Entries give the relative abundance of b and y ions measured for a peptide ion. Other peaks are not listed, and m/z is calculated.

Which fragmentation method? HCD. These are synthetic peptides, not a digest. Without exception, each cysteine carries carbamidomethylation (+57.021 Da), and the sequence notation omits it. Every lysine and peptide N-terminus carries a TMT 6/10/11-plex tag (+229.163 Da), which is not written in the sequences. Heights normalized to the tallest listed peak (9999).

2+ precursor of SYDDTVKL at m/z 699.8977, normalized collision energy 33
634.350		9999 b7^2+
710.319		9799 b4
595.292		9599 b3
689.476		8598 y4
317.202		5400 b1
489.360		5200 y2
804.503		4499 y5
910.436		2099 b6
480.266		1899 b2
588.428		1800 y3
811.367		1600 b5
1082.593		1400 y7
919.530		1200 y6

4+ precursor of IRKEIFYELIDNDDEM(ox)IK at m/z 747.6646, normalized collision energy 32
376.276		9999 y1
489.360		6899 y2
741.740		6601 b14^3+
784.754		5000 b15^3+
826.003		5000 b9^2+
940.058		3798 b11^2+
769.461		3601 b8^2+
627.041		3300 b11^3+
1112.107		3100 b14^2+
703.398		2900 b13^3+
636.395		2500 y3
882.545		2400 b10^2+
551.004		1899 b9^3+
833.766		1899 b16^3+
1054.593		1899 b13^2+
1176.628		1899 b15^2+
997.080		1400 b12^2+
513.310		1100 b8^3+
665.056		1100 b12^3+
765.438		1000 y4
318.701		900 y3^2+
588.699		800 b10^3+
880.465		700 y5
1250.146		500 b16^2+
383.223		300 y4^2+
623.408		300 b6^2+
704.939		300 b7^2+
995.492		300 y6
1224.562		300 y8
493.332		200 b4^2+
1109.535		200 y7
343.254		100 b1
549.874		100 b5^2+

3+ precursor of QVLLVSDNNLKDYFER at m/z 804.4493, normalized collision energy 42
358.229		9999 b1
457.297		6498 b2
614.293		5800 y4
570.381		5600 b3
175.119		5497 y1
683.465		3401 b4
782.534		1100 b5
120.081		1000 imm. F
714.378		900 y9^2+
304.162		600 y2
451.230		600 y3
729.320		600 y5
984.593		400 b7
226.119		300 y3^2+
1086.578		300 y6
600.335		200 y7^2+
657.356		200 y8^2+
899.527		200 b12^2+
1027.560		200 y15^2+
543.793		100 y6^2+
921.483		100 y13^2+
978.025		100 y14^2+
1199.662		100 y7
1212.679		100 b9
1427.748		100 y9

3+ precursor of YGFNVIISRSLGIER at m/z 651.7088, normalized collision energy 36
175.119		9999 y1
890.004		8666 b14^2+
711.366		7997 b4
810.435		7001 b5
768.940		3667 b12^2+
674.383		3000 y6
825.482		3000 b13^2+
923.519		3000 b6
780.946		2666 y14^2+
597.323		2333 b3
640.372		1666 b9^2+
393.234		1333 b1
450.255		1333 b2
474.267		1333 y4
587.351		1000 y5
459.262		666 y8^2+
678.902		666 y12^2+
683.888		666 b10^2+
740.430		666 b11^2+
752.436		666 y13^2+
1036.603		666 b7
304.162		333 y2
621.880		333 y11^2+
917.516		333 y8

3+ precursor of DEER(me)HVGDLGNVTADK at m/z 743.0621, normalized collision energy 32
591.291		9999 b8^2+
733.365		4199 b11^2+
663.387		4099 y4
376.276		3999 y1
1046.604		2400 y8
926.455		2300 b15^2+
782.899		1999 b12^2+
562.340		1600 y3
491.303		1100 y2
933.520		1000 y7
345.197		900 b1
676.344		900 b10^2+
387.203		800 b4^2+
647.833		800 b9^2+
727.894		800 y12^2+
877.473		800 y14^2+
474.240		700 b2
762.456		700 y5
833.423		700 b13^2+
505.267		600 b6^2+
603.282		500 b3
455.733		400 b5^2+
812.952		400 y13^2+
868.942		400 b14^2+
941.995		400 y15^2+
1218.653		400 y10
533.778		300 b7^2+
773.399		300 b4
876.499		300 y6
1181.575		300 b8
1317.721		200 y11

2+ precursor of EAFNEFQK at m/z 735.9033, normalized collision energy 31
359.213		9999 b1
376.276		7895 y1
430.250		7367 b2
651.403		7367 y3
820.404		6840 b5
1112.594		6313 y7
577.318		5263 b3
504.334		4736 y2
894.488		4736 y5
1041.557		4211 y6
691.361		3684 b4
780.445		3156 y4
967.472		3156 b6
1095.531		3156 b7

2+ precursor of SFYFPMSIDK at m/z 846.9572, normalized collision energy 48
317.202		9999 b1
464.271		7900 b2
376.276		5097 y1
627.334		3601 b3
491.303		1100 y2
774.402		900 b4
691.419		600 y4
919.512		500 y6
604.387		400 y3
822.459		200 y5

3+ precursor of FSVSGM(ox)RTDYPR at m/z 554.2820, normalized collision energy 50
175.119		9999 y1
435.235		9901 y3
464.271		8900 b2
377.239		5097 b1
272.172		4199 y2
550.262		2700 y4
563.339		2600 b3
650.371		1800 b4
707.393		1600 b5
651.310		1500 y5
404.209		300 y6^2+

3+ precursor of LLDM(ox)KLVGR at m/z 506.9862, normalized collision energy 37
571.365		9999 b3
175.119		3501 y1
343.254		2500 b1
538.333		2375 b5^2+
474.797		1750 y6^2+
401.279		1500 y5^2+
456.338		1500 b2
232.140		1000 y2
594.875		1000 b6^2+
444.293		875 y4
331.209		750 y3
644.409		625 b7^2+
588.852		250 y8^2+

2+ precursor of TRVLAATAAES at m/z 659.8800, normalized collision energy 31
607.359		9999 b10^2+
542.837		6801 b9^2+
507.319		5000 b8^2+
471.800		1700 b7^2+
1084.668		1000 b9
1013.630		800 b8
235.092		500 y2
421.276		500 b6^2+
942.593		500 b7
841.546		400 b6
306.130		300 y3
385.758		300 b5^2+
106.050		200 y1
770.509		200 b5
377.167		100 y4
487.319		100 b2
699.471		100 b4

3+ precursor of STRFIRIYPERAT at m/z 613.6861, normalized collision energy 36
746.927		9999 b10^2+
849.446		8746 y7
573.299		8538 y5
347.204		8119 y3
495.806		7078 b6^2+
736.362		6037 y6
120.066		3749 y1
287.679		3749 b3^2+
633.354		2915 y10^2+
633.880		2290 b8^2+
191.103		1874 y2
418.250		1874 b2
559.819		1457 y9^2+
711.404		1457 y11^2+
317.202		1250 b1
761.928		1250 y12^2+
503.277		1041 y8^2+
552.348		1041 b7^2+
1005.548		1041 y8
287.153		833 y5^2+